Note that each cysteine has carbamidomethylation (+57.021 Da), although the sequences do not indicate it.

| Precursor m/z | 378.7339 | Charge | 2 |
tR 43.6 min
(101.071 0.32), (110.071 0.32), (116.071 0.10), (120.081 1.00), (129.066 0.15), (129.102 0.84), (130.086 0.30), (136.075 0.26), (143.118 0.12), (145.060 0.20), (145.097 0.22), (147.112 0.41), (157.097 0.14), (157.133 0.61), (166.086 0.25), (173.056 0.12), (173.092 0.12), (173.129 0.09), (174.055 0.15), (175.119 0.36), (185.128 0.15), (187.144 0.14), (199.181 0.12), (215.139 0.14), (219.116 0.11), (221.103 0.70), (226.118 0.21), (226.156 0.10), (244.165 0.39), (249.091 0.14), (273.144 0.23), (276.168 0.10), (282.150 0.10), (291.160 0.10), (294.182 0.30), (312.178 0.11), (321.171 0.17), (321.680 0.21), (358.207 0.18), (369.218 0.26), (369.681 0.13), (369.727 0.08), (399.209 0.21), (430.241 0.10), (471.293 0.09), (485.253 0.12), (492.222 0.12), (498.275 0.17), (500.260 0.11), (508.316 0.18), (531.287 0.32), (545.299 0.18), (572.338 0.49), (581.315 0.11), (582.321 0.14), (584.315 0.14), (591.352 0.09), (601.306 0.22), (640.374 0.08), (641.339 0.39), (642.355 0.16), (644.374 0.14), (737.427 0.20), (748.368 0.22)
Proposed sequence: ALTINPK 98%
PTMs: none; Formula: C34H61N9O10; Calculated mass: 755.4541 Da; Precursor mass error: -1.2 ppm; Intensity explained: 25%; Backbone bonds with an ion: 5 of 6; Order taken from the database: A1-L2
Explained peaks:
  147.112 y1
  244.165 y2
  358.207 y3
  471.293 y4
  572.338 y5
  185.128 b2
  129.102 y1-H2O
  130.086 y1-NH3
  226.156 y2-H2O
  157.133 a2
  369.727 p-H2O(2+)

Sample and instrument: The proteins were cleaved with trypsin. Fragment ions were generated by HCD.